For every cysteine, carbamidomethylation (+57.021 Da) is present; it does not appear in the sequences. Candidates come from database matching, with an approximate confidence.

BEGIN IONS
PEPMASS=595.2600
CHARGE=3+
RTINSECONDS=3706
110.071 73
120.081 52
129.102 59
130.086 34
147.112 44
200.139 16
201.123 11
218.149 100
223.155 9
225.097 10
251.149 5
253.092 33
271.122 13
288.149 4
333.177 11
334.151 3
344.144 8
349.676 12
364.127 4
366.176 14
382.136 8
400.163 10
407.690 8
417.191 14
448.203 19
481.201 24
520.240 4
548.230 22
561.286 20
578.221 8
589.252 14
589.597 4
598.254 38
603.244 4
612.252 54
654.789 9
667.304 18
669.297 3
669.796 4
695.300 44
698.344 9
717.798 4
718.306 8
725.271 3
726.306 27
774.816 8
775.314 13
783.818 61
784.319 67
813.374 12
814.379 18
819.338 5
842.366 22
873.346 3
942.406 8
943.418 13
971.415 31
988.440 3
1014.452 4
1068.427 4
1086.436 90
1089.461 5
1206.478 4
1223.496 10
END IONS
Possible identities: {"MREMFFEDHIDDAK": 0.90}
Elemental formula: C77H114N20O25S2
Error: -6.9 ppm
Backbone bonds with an ion: 12 of 13
Protein match: CCR4-NOT transcription complex subunit 7 (CNOT7, Q9UIV1)
Protein's organism: Homo sapiens
Measured neutral mass: 1782.758 Da
Order not shown by the fragments: M1-R2
Peak labels: y1 147.11, y2 218.15, y3 333.18, y4 448.20, y5 561.29, y6 698.34, y6^2 349.68, y7 813.37, y8 942.41, b2 288.15, b3 417.19, b4 548.23, b5 695.30, b6 842.37, b7 971.42, b8 1086.44, b9 1223.50, b9^2 612.25, b11^2 726.31, b12^2 783.82, b13^2 819.34, y1-H2O 129.10, y1-NH3 130.09, y2-H2O 200.14, y2-NH3 201.12, b2-NH3 271.12, b3-NH3 400.16, b8-H2O 1068.43, b9-NH3 1206.48, b9-H2O^2 603.24, b11-NH3^2 717.80, b12-H2O^2 774.82, b12-NH3^2 775.31, a5 667.30, a7 943.42, internal HI-CO 223.16, internal DH-CO 225.10, internal HI 251.15, internal DH 253.09, internal IDD 344.14, internal EDH-H2O 364.13, internal DHI 366.18, internal EDH 382.14, internal DHID 481.20, immonium H 110.07, immonium F 120.08, b12^2 iso1 784.32

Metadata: Organism: Homo sapiens. Proteolytic enzyme: trypsin. The peptide ions were fragmented by HCD.